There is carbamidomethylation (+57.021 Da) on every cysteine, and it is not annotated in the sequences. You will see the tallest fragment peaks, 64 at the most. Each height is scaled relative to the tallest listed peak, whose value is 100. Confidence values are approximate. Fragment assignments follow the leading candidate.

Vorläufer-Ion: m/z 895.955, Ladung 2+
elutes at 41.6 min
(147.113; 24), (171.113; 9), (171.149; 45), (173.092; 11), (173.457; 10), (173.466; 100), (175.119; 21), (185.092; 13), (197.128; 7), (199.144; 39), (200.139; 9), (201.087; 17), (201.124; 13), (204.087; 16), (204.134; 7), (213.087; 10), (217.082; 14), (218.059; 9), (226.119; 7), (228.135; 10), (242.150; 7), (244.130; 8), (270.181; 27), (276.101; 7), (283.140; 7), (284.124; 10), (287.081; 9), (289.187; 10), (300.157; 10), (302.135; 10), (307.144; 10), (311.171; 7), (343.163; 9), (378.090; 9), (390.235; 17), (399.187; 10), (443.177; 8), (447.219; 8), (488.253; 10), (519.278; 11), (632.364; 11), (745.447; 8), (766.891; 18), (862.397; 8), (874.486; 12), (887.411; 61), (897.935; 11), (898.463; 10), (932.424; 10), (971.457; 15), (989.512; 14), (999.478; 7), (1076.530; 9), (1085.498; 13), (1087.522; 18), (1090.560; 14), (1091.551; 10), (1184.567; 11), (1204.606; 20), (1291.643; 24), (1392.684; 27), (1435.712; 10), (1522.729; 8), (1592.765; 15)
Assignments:
y1+	147.113
y3+	289.187
y4+	390.235
y5+	519.278
y6+	632.364
y7+	745.447
y8+	874.486
y9+	989.512
y10+	1090.560
y11+	1204.606
y12+	1291.643
y13+	1392.684
y15+	1592.765
b2+	199.144
b3+	270.181
y2-H2O+	200.139
y2-NH3+	201.124
a2+	171.149
int TAA-H2O	226.119
int TAA	244.130
int AET-H2O	284.124
int VAE	300.157
int AET	302.135
First choice: VVAETSNTDELLETAAK, probability 0.99
PTMs: none
Calculated monoisotopic mass: 1789.8945 Da
Peptide ends: one end was not made by the enzyme
Order taken from the database: none

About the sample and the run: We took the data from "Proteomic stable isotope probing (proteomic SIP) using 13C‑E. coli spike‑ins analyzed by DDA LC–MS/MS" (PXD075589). Benchmarking of proteomic stable isotope probing: peptides from E. coli grown with defined 13C enrichment (2%, 5%, 50%) were spiked into mouse fecal microbiome peptides at 10:1 or 100:1 ratios, in triplicate. The aim was to assess detection and atom% quantification of labeled peptides in a complex community background. The sample: organism: mouse gut microbiome with Escherichia coli spike-in; material: feces peptides spiked with E. coli peptides; treatment: 13C-labeled E. coli peptide spike-in; dose: 2 atom% 13C. Digestion: trypsin. Peptides were fragmented with HCD and the spectra were recorded on Orbitrap Fusion.